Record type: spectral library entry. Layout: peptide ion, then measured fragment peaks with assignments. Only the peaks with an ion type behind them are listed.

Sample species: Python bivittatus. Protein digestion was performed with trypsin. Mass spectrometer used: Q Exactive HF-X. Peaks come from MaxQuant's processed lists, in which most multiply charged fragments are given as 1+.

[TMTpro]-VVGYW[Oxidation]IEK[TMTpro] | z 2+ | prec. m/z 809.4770
136.076, 175 imm Y / 305.214, 684 intact tag / 376.288, 394 a(1)+ / 404.283, 999 b(1)+ / 451.320, 867 y(1)+
503.351, 411 b(2)+ / 560.373, 363 b(3)+ / 580.362, 411 y(2)+ / 693.447, 206 y(3)+ / 695.441, 282 a(4)+
723.436, 405 b(4)+ / 877.510, 228 y(4)-H2O+ / 895.521, 59 y(4)+ / 925.509, 104 b(5)+ / 1115.606, 227 y(6)+
Confidence in the match: 0.90

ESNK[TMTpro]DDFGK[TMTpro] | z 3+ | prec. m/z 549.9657
120.081, 587 imm F / 184.072, 33 internal SN-H2O / 189.087, 82 a(2)+ / 199.071, 188 b(2)-H2O+ / 202.082, 68 internal SN
217.082, 46 b(2)+ / 231.061, 38 internal DD / 305.214, 505 intact tag / 313.114, 187 b(3)-H2O+ / 451.320, 288 y(1)+
508.342, 999 y(2)+ / 547.354, 66 internal NK[TMTpro] / 548.335, 70 internal K[TMTpro]D / 634.385, 50 internal SNK[TMTpro] / 655.410, 385 y(3)+
662.380, 66 internal NK[TMTpro]D / 663.363, 108 internal K[TMTpro]DD / 745.416, 146 b(4)-H2O+ / 749.412, 36 internal SNK[TMTpro]D / 770.438, 117 y(4)+
777.406, 64 internal NK[TMTpro]DD / 860.443, 56 b(5)-H2O+ / 885.465, 109 y(5)+ / 975.471, 87 b(6)-H2O+ / 993.480, 26 b(6)+
1317.766, 38 y(6)+
Confidence in the match: 0.99

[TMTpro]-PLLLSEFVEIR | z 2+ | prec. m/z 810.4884
120.081, 42 imm F / 158.092, 19 y(1)-NH3+ / 175.119, 121 y(1)+ / 271.176, 23 y(2)-NH3+ / 288.203, 243 y(2)+
305.214, 74 intact tag / 417.245, 15 y(3)+ / 487.356, 36 a(2)+ / 515.351, 90 b(2)+ / 516.314, 12 y(4)+
600.440, 16 a(3)+ / 628.435, 116 b(3)+ / 663.382, 78 y(5)+ / 741.519, 86 b(4)+ / 792.424, 14 y(6)+
828.551, 25 b(5)+ / 879.457, 75 y(7)+ / 939.583, 45 b(6)-H2O+ / 957.593, 74 b(6)+ / 992.541, 94 y(8)+
1076.668, 12 a(7)+ / 1104.662, 46 b(7)+ / 1105.621, 72 y(9)+ / 1203.732, 28 b(8)+ / 1218.710, 39 y(10)+
1332.772, 51 b(9)+ / 1619.968, 999 precursor+
Confidence in the match: 0.99

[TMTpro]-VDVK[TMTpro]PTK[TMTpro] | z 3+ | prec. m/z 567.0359
305.215, 387 intact tag / 376.288, 105 a(1)+ / 404.283, 246 b(1)+ / 451.320, 260 y(1)+ / 519.310, 497 b(2)+
552.369, 83 y(2)+ / 618.378, 196 b(3)+ / 647.405, 53 internal DVK[TMTpro] / 649.421, 999 y(3)+ / 1022.686, 68 a(4)+
1050.680, 313 b(4)+ / 1064.697, 127 y(4)-NH3+ / 1081.722, 137 y(4)+ / 1147.734, 111 b(5)+ / 1180.791, 292 y(5)+
1295.818, 189 y(6)+
Confidence in the match: 0.99